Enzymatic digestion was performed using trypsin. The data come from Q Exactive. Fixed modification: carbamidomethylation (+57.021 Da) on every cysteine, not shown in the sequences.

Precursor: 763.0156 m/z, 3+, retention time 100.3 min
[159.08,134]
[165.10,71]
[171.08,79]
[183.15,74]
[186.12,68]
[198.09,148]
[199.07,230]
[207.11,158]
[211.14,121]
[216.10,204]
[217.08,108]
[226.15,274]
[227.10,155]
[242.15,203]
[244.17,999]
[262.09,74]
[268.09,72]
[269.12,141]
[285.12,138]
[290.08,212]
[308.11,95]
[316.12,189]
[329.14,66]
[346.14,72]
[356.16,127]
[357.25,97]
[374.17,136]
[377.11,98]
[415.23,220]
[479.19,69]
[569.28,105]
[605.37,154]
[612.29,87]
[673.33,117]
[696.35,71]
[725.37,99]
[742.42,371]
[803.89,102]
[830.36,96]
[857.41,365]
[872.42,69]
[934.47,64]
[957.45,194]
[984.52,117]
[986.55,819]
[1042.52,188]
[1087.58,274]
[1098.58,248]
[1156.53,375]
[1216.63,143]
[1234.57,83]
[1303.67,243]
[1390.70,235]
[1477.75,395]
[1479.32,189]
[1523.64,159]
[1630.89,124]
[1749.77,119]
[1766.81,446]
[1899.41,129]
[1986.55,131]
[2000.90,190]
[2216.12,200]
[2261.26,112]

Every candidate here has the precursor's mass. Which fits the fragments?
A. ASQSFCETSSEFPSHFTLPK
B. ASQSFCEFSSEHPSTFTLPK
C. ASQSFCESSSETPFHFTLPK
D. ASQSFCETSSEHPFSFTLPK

Candidate C. Matched b and y fragment ions: 12 for A, 10 for B, 16 for C and 10 for D.

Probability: 0.99
Marked peaks:
244.17 → y2
357.25 → y3
605.37 → y5
742.42 → y6
986.55 → y8
1087.58 → y9
1216.63 → y10
1303.67 → y11
1390.70 → y12
1477.75 → y13
803.89 → y14++
1766.81 → y15
957.45 → y16++
2000.90 → y17
159.08 → b2
374.17 → b4
226.15 → y2-H2O
1749.77 → y15-NH3
269.12 → b3-H2O
356.16 → b4-H2O
183.15 → internal-LP-CO
198.09 → internal-SQ-H2O
199.07 → internal-ES-H2O
211.14 → internal-LP
216.10 → internal-SQ
217.08 → internal-ES
262.09 → internal-CE-CO
290.08 → internal-CE
308.11 → internal-FC
377.11 → internal-CES